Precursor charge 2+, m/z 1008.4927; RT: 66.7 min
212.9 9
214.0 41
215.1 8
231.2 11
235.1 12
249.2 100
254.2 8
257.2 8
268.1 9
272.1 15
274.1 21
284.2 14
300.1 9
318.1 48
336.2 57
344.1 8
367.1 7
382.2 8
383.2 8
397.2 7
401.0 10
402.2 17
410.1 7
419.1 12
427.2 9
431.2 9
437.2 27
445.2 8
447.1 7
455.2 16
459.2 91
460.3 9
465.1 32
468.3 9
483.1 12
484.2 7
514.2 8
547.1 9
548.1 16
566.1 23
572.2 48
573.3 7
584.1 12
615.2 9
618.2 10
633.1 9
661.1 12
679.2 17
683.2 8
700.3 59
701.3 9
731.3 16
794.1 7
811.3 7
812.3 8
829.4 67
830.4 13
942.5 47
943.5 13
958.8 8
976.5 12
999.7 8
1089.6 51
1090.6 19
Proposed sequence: TM(ox)SFTLDDFLEQLGQVR
Estimated confidence: 0.99
Next best: none
Modified residues: oxidation on M2 | Molecular formula: C88H138N22O30S | Mass error: +1.9 ppm | Bonds covered: 12 of 16 | Measured neutral mass: 2014.971 Da | Residues the ladder does not order: T1-M2, L6-D8, V16-R17
Annotated peaks: 249.2 b2 | 459.2 y4 | 829.4 y7 | 700.3 y6 | 336.2 b3 | 1089.6 y9 | 318.1 b3-H2O | 572.2 y5 | 942.5 y8 | 465.1 b4-H2O | 566.1 b5-H2O | 274.1 y2 | 1090.6 y9 isotope | 679.2 b6-H2O | 402.2 y3 | 455.2 a4 | 830.4 y7 isotope | 943.5 y8 isotope | 483.1 b4 | 584.1 b5 | 701.3 y6 isotope | 460.3 y4 isotope | 257.2 y2-NH3 | 573.3 y5 isotope | 811.3 y7-H2O

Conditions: Biological source: Bacillus subtilis subsp. subtilis NCIB 3610 = ATCC 6051 = DSM 10. Experimental condition: strain: NCIB 3610; material: pellicle biofilm cells; time: 32 h. Digestion enzyme: trypsin. MS/MS fragmentation: HCD. Low-resolution MS/MS; allow 0.5 m/z on fragment masses.